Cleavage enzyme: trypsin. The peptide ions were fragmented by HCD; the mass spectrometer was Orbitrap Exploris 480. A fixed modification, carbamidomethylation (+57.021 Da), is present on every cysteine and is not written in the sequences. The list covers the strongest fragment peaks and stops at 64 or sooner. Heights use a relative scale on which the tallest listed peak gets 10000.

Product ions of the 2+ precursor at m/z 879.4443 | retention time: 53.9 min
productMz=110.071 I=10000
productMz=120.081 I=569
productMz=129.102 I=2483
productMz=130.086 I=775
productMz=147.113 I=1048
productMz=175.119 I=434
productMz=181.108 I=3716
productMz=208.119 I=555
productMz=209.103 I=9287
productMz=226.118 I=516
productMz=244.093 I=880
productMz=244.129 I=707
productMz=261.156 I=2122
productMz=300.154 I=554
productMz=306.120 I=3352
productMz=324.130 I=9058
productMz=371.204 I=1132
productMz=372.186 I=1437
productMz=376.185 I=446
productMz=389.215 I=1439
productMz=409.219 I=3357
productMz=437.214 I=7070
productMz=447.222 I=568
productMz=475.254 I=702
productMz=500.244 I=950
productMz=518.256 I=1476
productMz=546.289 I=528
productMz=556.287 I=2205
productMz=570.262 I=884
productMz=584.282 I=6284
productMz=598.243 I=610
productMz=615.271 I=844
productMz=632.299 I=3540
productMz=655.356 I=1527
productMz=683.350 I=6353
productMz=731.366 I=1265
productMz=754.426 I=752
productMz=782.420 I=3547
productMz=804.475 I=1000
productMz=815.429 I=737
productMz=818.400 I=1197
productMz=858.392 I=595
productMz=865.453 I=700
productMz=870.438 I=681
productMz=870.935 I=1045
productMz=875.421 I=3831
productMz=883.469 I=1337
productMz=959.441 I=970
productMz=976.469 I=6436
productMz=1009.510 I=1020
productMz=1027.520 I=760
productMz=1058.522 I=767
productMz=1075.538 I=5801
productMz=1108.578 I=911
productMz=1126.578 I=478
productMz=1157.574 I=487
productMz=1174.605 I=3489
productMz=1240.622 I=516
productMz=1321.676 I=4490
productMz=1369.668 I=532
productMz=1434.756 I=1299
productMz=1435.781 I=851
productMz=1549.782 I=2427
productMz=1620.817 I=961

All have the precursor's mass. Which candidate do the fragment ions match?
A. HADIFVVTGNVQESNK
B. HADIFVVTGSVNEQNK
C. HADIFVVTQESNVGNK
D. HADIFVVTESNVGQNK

Choice B (HADIFVVTGSVNEQNK).

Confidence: very high, 99%
Peaks accounted for:
  147.113 y1+ +K
  261.156 y2+ +N
  389.215 y3+ +Q
  518.256 y4+ +E
  632.299 y5+ +N
  731.366 y6+ +V
  818.400 y7+ +S
  875.421 y8+ +G
  976.469 y9+ +T
  1075.538 y10+ +V
  1174.605 y11+ +V
  1321.676 y12+ +F
  1434.756 y13+ +I
  1549.782 y14+ +D
  1620.817 y15+ +A
  209.103 b2+ +HA
  324.130 b3+ +D
  437.214 b4+ +I
  584.282 b5+ +F
  683.350 b6+ +V
  782.420 b7+ +V
  883.469 b8+ +T
  1027.520 b10+ +GS
  1240.622 b12+ +VN
  1369.668 b13+ +E
  129.102 y1-H2O+
  130.086 y1-NH3+
  244.129 y2-NH3+
  371.204 y3-H2O+
  372.186 y3-NH3+
  500.244 y4-H2O+
  615.271 y5-NH3+
  858.392 y8-NH3+
  959.441 y9-NH3+
  1157.574 y11-NH3+
  306.120 b3-H2O+
  865.453 b8-H2O+
  1009.510 b10-H2O+
  1108.578 b11-H2O+
  181.108 a2+
  409.219 a4+
  556.287 a5+
  655.356 a6+
  754.426 a7+
  870.438 parent-H2O++
  870.935 parent-NH3++
  244.093 internal NE
  300.154 internal ADI
  376.185 internal DIF
  447.222 internal ADIF
  475.254 internal DIFV
  110.071 immonium H
  120.081 immonium F